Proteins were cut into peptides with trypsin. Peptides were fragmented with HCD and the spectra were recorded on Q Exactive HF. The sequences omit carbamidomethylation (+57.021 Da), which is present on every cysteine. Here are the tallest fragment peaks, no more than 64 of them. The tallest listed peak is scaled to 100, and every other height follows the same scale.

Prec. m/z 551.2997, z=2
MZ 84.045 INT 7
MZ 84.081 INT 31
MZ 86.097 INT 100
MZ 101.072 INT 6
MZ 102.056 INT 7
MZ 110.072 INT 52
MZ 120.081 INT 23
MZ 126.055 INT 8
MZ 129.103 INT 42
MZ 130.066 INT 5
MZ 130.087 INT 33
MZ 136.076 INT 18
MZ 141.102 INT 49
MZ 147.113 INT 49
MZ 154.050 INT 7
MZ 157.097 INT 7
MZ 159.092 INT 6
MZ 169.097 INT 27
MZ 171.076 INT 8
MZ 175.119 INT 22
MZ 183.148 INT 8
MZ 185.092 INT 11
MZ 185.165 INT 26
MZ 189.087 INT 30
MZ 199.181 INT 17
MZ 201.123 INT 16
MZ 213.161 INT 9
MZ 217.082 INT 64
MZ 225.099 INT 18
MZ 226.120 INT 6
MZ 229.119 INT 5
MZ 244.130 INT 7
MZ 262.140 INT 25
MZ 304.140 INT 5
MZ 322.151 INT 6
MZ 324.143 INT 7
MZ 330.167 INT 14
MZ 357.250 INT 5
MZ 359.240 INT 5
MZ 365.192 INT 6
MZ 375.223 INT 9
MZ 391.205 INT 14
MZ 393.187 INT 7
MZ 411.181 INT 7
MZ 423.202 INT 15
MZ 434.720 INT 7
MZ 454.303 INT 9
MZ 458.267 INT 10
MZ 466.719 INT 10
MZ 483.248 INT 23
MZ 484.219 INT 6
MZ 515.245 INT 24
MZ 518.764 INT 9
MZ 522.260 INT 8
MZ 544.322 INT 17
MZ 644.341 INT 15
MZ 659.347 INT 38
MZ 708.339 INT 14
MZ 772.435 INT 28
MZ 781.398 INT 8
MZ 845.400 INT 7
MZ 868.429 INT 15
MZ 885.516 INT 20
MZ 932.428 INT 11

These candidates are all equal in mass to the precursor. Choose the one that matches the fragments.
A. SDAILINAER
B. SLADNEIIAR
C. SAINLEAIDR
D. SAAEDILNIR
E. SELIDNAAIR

SELIDNAAIR, listed as E.

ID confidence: 0.99
Marked peaks:
mz,ion
84.05,imm E-H2O
86.10,imm L/I
102.06,imm E
175.12,y1
189.09,a2
217.08,b2
330.17,b3
359.24,y3
544.32,y5
659.35,y6
772.44,y7
885.52,y8